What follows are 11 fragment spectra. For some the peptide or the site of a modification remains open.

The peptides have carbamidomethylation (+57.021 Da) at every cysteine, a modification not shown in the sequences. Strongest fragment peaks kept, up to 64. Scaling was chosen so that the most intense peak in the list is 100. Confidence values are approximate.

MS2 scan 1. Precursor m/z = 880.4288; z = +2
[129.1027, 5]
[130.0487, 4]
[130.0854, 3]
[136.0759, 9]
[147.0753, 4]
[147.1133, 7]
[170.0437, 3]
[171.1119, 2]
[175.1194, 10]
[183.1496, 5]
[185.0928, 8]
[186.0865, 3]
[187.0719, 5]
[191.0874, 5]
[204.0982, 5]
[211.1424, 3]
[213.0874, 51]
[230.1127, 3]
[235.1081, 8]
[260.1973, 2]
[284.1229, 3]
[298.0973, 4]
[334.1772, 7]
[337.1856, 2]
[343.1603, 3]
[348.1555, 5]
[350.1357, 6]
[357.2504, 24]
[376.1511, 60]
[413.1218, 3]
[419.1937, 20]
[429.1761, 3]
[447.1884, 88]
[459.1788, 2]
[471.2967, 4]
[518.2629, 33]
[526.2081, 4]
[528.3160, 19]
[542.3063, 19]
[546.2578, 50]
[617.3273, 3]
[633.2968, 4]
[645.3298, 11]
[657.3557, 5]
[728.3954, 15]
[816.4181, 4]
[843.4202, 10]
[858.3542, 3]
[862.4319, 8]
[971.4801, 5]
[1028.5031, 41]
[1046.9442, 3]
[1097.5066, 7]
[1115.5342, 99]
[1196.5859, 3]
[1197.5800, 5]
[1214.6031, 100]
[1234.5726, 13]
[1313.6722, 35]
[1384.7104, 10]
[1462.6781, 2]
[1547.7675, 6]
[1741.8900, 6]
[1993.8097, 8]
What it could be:
  PDYAVVSGQDAEGNPIK - 0.99
Mods: none; Intensity explained: 86%; Protein match: Peptide deformylase (def1, A0ABY3YYM1)
Interpreted peaks: y_1 147.1133 | y_2 260.1973 | y_3 357.2504 | y_4 471.2967 | y_5 528.3160 | y_6 657.3557 | y_7 728.3954 | y_8 843.4202 | y_9 971.4801 | y_10 1028.5031 | y_11 1115.5342 | y_12 1214.6031 | y_13 1313.6722 | y_14 1384.7104 | y_15 1547.7675 | b_2 213.0874 | b_3 376.1511 | b_4 447.1884 | b_5 546.2578 | b_6 645.3298 | y_1-H2O 129.1027 | y_1-NH3 130.0854 | y_12-H2O 1196.5859 | y_12-NH3 1197.5800 | b_4-H2O 429.1761 | a_2 185.0928 | a_3 348.1555 | a_4 419.1937 | a_5 518.2629 | a_6 617.3273 | int(AV) 171.1119 | int(PI-CO) 183.1496 | int(GQ) 186.0865 | int(DA) 187.0719 | int(PI) 211.1424 | int(YA) 235.1081 | int(YAV) 334.1772 | int(DYA) 350.1357 | immonium Y 136.0759

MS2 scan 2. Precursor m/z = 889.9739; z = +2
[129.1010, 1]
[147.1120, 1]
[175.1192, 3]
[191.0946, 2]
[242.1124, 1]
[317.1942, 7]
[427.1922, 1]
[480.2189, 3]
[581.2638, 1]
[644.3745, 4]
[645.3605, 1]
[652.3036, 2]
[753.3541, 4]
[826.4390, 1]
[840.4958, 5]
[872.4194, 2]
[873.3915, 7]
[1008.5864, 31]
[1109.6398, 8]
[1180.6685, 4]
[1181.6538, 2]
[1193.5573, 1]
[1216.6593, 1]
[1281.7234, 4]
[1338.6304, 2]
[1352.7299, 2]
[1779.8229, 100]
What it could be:
  GAGPSGATATPAPVPSATLR - 0.90
Mods: none; Intensity explained: 35%; Protein match: NYN domain protein (SRIMR7_30740, A0ABY3Z8W1)
Interpreted peaks: y_1 175.1192 | y_6 644.3745 | y_8 840.4958 | y_10 1008.5864 | y_11 1109.6398 | y_12 1180.6685 | y_13 1281.7234 | b_6 427.1922 | b_7-H2O 480.2189 | b_8-H2O 581.2638 | b_9-H2O 652.3036 | b_10-H2O 753.3541 | int(GPS) 242.1124

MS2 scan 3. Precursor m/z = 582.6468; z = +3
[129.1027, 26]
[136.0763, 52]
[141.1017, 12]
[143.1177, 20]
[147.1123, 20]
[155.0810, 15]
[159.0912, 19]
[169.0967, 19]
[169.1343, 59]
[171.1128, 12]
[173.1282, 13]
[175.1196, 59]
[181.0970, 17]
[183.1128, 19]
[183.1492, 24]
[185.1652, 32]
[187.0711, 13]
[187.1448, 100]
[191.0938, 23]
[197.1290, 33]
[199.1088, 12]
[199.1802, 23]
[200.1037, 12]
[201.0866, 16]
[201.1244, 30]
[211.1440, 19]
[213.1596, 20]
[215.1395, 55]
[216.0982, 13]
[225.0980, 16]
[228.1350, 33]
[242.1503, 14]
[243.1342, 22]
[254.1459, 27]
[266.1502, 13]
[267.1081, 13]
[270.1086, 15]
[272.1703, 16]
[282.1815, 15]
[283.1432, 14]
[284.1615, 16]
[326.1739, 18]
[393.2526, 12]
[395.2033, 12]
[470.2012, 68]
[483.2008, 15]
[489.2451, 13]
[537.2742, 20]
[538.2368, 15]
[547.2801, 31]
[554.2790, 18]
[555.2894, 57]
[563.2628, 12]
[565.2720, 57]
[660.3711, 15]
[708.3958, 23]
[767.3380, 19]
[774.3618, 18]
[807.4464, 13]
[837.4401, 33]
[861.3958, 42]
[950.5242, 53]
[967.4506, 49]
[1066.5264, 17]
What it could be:
  LNIPTVFVSGGPMEAGR picked at isotope +1 - 0.55
Interpreted peaks: y_1 175.1196 | y_5 563.2628 | y_8 774.3618 | y_9 861.3958 | b_2 228.1350

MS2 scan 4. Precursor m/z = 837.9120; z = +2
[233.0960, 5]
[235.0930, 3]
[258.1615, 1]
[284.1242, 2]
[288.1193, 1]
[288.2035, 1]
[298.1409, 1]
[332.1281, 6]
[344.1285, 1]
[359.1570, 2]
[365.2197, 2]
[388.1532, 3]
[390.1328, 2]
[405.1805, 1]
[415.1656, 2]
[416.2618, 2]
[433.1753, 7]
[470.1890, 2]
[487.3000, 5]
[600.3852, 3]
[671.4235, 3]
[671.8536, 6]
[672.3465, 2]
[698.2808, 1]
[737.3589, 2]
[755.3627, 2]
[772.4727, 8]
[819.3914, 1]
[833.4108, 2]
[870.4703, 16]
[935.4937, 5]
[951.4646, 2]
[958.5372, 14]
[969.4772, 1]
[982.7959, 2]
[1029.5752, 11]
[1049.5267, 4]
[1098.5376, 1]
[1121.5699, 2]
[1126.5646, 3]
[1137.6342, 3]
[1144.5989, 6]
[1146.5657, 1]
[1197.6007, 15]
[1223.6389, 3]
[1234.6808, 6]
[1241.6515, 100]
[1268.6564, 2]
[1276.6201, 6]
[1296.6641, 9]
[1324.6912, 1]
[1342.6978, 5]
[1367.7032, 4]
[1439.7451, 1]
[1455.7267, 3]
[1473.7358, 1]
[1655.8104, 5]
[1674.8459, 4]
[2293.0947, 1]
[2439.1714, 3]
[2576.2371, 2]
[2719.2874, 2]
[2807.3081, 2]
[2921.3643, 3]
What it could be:
  AEMTPDAGETALAQLR picked at isotope +1 - 0.99
Mods: none; Intensity explained: 62%; Protein match: Chloramphenicol phosphotransferase-like protein (SRIMR7_35090, A0ABY3ZDB9)
Interpreted peaks: y_2 288.2035 | y_3 416.2618 | y_4 487.3000 | y_5 600.3852 | y_6 671.4235 | y_7 772.4727 | y_9 958.5372 | y_10 1029.5752 | y_11 1144.5989 | y_12 1241.6515 | y_13 1342.6978 | y_13(2+) 671.8536 | y_14 1473.7358 | b_3 332.1281 | b_4 433.1753 | y_12-H2O 1223.6389 | y_13-H2O 1324.6912 | y_14-H2O 1455.7267 | b_4-H2O 415.1656 | b_7-H2O 698.2808 | a_4 405.1805 | int(MT) 233.0960 | int(PDA) 284.1242 | int(GET) 288.1193 | int(AGET) 359.1570 | int(PDAGE) 470.1890

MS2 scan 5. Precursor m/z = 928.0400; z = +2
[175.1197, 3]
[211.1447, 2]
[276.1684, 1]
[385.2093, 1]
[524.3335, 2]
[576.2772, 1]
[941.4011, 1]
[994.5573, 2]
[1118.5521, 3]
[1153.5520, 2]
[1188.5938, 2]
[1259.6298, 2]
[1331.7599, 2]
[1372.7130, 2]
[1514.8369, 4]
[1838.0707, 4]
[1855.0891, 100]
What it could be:
  PLLPVANRPIMEHVLR - 0.90
Mods: none; Intensity explained: 85%; Protein match: D-glycero-alpha-D-manno-heptose 1-phosphate guanylyltransferase (hddC2, A0ABY3ZGF4)
Interpreted peaks: y_1 175.1197 | y_4 524.3335 | y_8 994.5573 | b_2 211.1447 | b_12 1331.7599 | y_13-NH3 1514.8369 | precursor 1855.0891

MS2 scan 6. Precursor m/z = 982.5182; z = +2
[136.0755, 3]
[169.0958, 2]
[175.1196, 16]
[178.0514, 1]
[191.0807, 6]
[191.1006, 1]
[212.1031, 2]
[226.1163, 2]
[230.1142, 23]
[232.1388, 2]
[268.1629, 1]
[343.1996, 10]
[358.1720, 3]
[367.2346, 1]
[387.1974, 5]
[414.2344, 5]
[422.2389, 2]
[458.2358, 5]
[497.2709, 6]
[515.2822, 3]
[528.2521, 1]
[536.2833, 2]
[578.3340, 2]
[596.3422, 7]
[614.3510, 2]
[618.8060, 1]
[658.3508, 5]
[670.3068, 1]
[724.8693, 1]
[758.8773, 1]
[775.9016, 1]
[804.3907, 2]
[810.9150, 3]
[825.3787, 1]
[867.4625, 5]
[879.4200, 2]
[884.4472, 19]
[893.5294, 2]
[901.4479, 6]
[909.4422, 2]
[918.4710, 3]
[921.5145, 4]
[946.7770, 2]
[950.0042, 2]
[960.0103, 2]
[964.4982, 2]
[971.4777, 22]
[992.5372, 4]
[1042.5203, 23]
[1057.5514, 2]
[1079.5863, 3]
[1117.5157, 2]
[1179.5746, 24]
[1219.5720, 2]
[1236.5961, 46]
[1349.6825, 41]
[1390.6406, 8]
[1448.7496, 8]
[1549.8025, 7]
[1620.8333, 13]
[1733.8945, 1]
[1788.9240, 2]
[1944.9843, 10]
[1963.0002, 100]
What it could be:
  TQIATVLGHASPETVAPDR picked at isotope +1 - 0.99
Mods: none; Intensity explained: 63%; Protein match: Erythronolide synthase, modules 1 and 2 (eryA3, A0ABY3YTD1)
Interpreted peaks: y_1 175.1196 | y_3 387.1974 | y_4 458.2358 | y_6 658.3508 | y_8 884.4472 | y_9 971.4777 | y_10 1042.5203 | y_11 1179.5746 | y_12 1236.5961 | y_12(2+) 618.8060 | y_13 1349.6825 | y_14 1448.7496 | y_15 1549.8025 | y_16 1620.8333 | y_16(2+) 810.9150 | y_17(2+) 867.4625 | b_2 230.1142 | b_3 343.1996 | b_4 414.2344 | b_5 515.2822 | b_6 614.3510 | b_9 921.5145 | b_11 1079.5863 | b_18 1788.9240 | y_12-NH3 1219.5720 | b_2-H2O 212.1031 | b_5-H2O 497.2709 | b_6-H2O 596.3422 | int(AP) 169.0958

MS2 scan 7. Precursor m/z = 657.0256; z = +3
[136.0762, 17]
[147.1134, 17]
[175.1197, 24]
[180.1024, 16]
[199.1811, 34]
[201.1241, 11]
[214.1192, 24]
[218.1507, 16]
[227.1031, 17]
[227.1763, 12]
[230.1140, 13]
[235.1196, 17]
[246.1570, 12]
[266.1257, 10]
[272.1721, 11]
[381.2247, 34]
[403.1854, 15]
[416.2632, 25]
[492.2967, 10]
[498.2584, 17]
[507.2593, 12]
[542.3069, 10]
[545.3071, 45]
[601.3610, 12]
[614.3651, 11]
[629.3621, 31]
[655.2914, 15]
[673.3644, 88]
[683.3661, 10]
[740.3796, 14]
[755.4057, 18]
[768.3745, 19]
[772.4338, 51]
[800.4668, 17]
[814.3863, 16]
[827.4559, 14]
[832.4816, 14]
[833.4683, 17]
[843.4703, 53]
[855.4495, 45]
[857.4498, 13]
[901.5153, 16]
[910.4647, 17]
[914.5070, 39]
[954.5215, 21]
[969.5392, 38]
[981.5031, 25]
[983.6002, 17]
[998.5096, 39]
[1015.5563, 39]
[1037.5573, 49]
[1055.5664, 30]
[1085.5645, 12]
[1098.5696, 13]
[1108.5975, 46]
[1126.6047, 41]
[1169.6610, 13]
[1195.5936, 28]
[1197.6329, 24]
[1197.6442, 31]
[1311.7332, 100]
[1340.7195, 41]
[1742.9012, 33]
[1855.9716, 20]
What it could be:
  ILGHAHPEVTAAVQEAVAR - 0.99
Mods: none; Intensity explained: 56%; Protein match: Glutamate-1-semialdehyde 2,1-aminomutase (hemL2, A0ABY3Z3R8)
Interpreted peaks: y_1 175.1197 | y_2 246.1570 | y_4 416.2632 | y_5 545.3071 | y_6 673.3644 | y_7 772.4338 | y_8 843.4703 | y_9 914.5070 | y_10 1015.5563 | y_13 1340.7195 | y_17 1742.9012 | y_18 1855.9716 | b_2 227.1763 | b_5 492.2967 | b_8 855.4495 | b_9 954.5215 | b_10 1055.5664 | b_11 1126.6047 | b_12 1197.6329 | y_7-NH3 755.4057 | b_10-H2O 1037.5573 | b_11-H2O 1108.5975 | a_2 199.1811 | a_8 827.4559 | int(VT) 201.1241 | int(PE) 227.1031 | int(HP) 235.1196 | int(GHA) 266.1257 | int(GHAH) 403.1854 | int(PEVTA) 498.2584

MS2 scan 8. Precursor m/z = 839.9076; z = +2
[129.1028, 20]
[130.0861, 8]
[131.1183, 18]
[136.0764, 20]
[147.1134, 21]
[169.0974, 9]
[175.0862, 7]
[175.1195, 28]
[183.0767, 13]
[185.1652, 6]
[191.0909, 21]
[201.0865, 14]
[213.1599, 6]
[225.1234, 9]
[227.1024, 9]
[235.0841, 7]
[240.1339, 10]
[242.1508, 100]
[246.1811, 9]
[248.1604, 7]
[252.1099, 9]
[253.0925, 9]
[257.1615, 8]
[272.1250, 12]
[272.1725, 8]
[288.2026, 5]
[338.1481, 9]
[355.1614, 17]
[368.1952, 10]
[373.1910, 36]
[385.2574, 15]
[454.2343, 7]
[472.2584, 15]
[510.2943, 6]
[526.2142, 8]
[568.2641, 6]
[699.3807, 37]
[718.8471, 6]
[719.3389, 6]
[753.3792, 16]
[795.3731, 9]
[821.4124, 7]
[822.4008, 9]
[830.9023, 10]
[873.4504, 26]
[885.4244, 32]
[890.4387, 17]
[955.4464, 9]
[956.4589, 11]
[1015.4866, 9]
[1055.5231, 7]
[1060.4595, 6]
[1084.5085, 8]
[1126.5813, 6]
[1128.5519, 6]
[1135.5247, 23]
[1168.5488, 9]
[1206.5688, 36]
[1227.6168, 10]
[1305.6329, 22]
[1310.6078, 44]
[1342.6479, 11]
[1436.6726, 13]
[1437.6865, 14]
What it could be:
  LQMVAGGMHGADTYVK picked at isotope +1 - 0.99
Mods: none; Intensity explained: 43%; Protein match: Esterase (SRIMR7_26560, A0ABY3Z5X5)
Interpreted peaks: y_1 147.1134 | y_2 246.1811 | y_4 510.2943 | y_7 753.3792 | y_8 890.4387 | y_11 1135.5247 | y_11(2+) 568.2641 | y_12 1206.5688 | y_13 1305.6329 | y_14 1436.6726 | y_14(2+) 718.8471 | b_2 242.1508 | b_3 373.1910 | b_4 472.2584 | y_1-H2O 129.1028 | y_1-NH3 130.0861 | b_2-NH3 225.1234 | precursor-NH3(2+) 830.9023 | immonium Y 136.0764 | y_14 iso1 1437.6865

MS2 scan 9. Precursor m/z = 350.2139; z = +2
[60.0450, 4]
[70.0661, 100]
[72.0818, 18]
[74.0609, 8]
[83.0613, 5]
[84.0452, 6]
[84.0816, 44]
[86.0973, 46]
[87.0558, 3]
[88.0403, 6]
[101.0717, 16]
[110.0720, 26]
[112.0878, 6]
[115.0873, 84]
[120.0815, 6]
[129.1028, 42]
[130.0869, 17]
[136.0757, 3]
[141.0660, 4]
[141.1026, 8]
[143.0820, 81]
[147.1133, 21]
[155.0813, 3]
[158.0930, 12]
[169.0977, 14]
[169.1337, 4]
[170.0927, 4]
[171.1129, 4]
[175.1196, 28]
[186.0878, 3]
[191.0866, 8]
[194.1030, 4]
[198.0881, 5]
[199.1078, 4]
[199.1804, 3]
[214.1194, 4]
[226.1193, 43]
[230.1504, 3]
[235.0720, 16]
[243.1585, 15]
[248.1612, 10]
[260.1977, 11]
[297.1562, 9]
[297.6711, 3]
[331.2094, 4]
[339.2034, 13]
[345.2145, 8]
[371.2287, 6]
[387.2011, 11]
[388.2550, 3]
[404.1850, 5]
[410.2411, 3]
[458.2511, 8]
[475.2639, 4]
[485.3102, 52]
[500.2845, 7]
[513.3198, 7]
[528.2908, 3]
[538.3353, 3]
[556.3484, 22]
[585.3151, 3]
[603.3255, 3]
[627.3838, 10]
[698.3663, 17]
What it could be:
  AAAPQIK picked at isotope +1 - 0.99
Mods: none; Intensity explained: 70%; Protein match: Preprotein translocase subunit SecA (SRIMR7_19080, A0ABY3Z1X5)
Interpreted peaks: y_1 147.1133 | y_2 260.1977 | y_3 388.2550 | y_4 485.3102 | y_4(2+) 243.1585 | y_5 556.3484 | y_6 627.3838 | b_2 143.0820 | b_3 214.1194 | y_1-H2O 129.1028 | y_1-NH3 130.0869 | y_3-NH3 371.2287 | a_2 115.0873 | int(AP-CO) 141.1026 | int(AP) 169.0977 | int(PQ) 226.1193 | int(APQ) 297.1562 | int(PQI) 339.2034 | int(APQI) 410.2411 | immonium P 70.0661 | immonium Q-NH3 84.0452 | immonium K-NH3 84.0816 | immonium L/I 86.0973 | immonium Q 101.0717

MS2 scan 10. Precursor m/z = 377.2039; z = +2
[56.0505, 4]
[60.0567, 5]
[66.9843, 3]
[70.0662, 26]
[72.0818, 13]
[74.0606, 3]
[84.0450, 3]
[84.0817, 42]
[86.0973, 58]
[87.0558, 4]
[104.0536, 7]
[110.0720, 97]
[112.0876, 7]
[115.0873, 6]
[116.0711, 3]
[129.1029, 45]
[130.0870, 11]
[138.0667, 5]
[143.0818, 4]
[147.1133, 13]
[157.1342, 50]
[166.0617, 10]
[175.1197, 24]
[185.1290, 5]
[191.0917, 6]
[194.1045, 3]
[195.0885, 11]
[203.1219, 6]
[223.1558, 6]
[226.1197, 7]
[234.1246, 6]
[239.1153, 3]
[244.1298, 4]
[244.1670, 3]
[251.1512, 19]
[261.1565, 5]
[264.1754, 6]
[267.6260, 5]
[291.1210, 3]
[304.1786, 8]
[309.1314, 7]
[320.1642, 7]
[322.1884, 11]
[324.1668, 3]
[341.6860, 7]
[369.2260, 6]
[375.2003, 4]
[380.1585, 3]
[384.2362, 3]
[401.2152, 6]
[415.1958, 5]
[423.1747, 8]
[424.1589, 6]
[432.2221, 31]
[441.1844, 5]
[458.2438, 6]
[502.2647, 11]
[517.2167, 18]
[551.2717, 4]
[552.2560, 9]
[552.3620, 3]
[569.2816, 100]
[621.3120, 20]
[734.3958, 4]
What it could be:
  ALHGNNK - 0.99
Mods: none; Intensity explained: 67%; Protein match: Diaminopimelate decarboxylase (lysA1, A0ABY3Z065)
Interpreted peaks: y_1 147.1133 | y_2 261.1565 | y_3 375.2003 | y_4 432.2221 | y_5 569.2816 | y_6(2+) 341.6860 | b_2 185.1290 | b_3 322.1884 | y_1-H2O 129.1029 | y_1-NH3 130.0870 | y_2-NH3 244.1298 | y_4-NH3 415.1958 | y_5-NH3 552.2560 | b_3-H2O 304.1786 | a_2 157.1342 | int(HG) 195.0885 | int(LH-CO) 223.1558 | int(LH) 251.1512 | int(HGN) 309.1314 | int(HGNN) 423.1747 | immonium K-NH3 84.0817 | immonium L/I 86.0973 | immonium N 87.0558 | immonium H 110.0720

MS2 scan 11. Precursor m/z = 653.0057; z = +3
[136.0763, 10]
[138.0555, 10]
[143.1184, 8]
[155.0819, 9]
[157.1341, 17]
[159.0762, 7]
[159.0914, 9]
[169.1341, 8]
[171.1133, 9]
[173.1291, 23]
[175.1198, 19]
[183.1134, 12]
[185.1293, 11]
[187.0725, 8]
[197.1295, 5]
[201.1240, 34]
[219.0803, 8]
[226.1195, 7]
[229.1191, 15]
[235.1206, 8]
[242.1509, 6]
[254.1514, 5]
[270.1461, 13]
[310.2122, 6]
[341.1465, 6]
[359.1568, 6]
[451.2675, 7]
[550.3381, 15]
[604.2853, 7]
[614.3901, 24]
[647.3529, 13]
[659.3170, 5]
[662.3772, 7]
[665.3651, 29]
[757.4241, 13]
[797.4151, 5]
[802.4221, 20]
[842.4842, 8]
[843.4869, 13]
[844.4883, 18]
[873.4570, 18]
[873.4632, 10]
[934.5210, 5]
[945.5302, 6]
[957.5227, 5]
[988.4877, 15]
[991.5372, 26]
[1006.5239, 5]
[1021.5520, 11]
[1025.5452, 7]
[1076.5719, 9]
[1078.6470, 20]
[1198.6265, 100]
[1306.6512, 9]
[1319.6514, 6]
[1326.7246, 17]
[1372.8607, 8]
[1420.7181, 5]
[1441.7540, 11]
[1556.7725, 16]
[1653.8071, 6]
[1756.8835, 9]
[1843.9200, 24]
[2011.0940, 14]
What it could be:
  ISSLDDKPLDAHDVYLR - 0.99
Mods: none; Intensity explained: 53%; Protein match: 2,3,4,5-tetrahydropyridine-2,6-dicarboxylate N-succinyltransferase (dapD, A0ABY3Z979)
Interpreted peaks: y_1 175.1198 | y_3 451.2675 | y_4 550.3381 | y_5 665.3651 | y_6 802.4221 | y_7 873.4570 | y_8 988.4877 | y_10 1198.6265 | y_11 1326.7246 | y_12 1441.7540 | y_13 1556.7725 | y_15 1756.8835 | y_16 1843.9200 | b_2 201.1240 | y_5-H2O 647.3529 | b_2-H2O 183.1134 | b_3-H2O 270.1461 | a_2 173.1291 | int(DA-CO) 159.0762 | int(DA) 187.0725 | int(LD) 229.1191 | int(DDK) 359.1568 | immonium Y 136.0763

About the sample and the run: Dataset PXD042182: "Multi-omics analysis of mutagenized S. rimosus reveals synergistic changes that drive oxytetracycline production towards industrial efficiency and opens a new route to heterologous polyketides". Taxon: Streptomyces rimosus subsp. rimosus. Multi-omics comparison of wild-type Streptomyces rimosus with a classical-mutagenesis oxytetracycline hyperproducer, and a derivative in which the oxytetracycline cluster was deleted, grown in mannitol minimal medium. Label-free proteomes were taken during the oxytetracycline production phase (24 h) in biological triplicates. The runs here are MaxQuant peak-list partitions that each contain spectra from all samples. Digestion protease: trypsin. Instrument | Q Exactive HF. Charge deconvolution was applied to those fragments whose charge was readable.